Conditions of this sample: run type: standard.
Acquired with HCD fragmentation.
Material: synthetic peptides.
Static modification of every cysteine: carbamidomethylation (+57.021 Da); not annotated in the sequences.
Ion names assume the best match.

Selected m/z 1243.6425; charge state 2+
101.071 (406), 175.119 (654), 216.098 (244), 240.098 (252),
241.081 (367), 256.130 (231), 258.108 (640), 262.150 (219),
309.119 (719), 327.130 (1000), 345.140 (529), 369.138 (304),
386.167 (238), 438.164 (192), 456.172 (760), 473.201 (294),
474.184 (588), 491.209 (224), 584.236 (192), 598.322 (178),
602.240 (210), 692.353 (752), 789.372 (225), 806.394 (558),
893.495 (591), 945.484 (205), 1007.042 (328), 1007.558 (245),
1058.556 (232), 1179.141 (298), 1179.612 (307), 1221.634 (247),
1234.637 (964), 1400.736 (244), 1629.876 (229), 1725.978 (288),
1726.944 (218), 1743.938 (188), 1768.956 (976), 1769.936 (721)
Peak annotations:
  175.119 y(1)
  262.150 y(2)
  692.353 y(5)
  806.394 y(6)
  893.495 y(15)++
  1007.042 y(17)++
  345.140 b(3)
  474.184 b(4)
  602.240 b(5)
  789.372 y(6)-NH3
  1058.556 y(8)-NH3
  1400.736 y(11)-NH3
  1768.956 y(15)-NH3
  327.130 b(3)-H2O
  456.172 b(4)-H2O
  584.236 b(5)-H2O
  1234.637 prec-H2O++
  216.098 int. SQ
  240.098 int. QE-H2O
  256.130 int. PAS
  258.108 int. QE
  386.167 int. QEQ
  473.201 int. SQEQ
  598.322 int. PASITQ
  101.071 Imm-Q
Possible identities:
- ESQEQVPASITQILRNPWFSR [probable]
Molecular formula: C110H172N32O34; Precursor error: -0.4 ppm; Backbone bonds with an ion: 8 of 20; Measured neutral mass: 2485.270 Da; Order not shown by the fragments: E1-Q3, P7-R15, P17-F19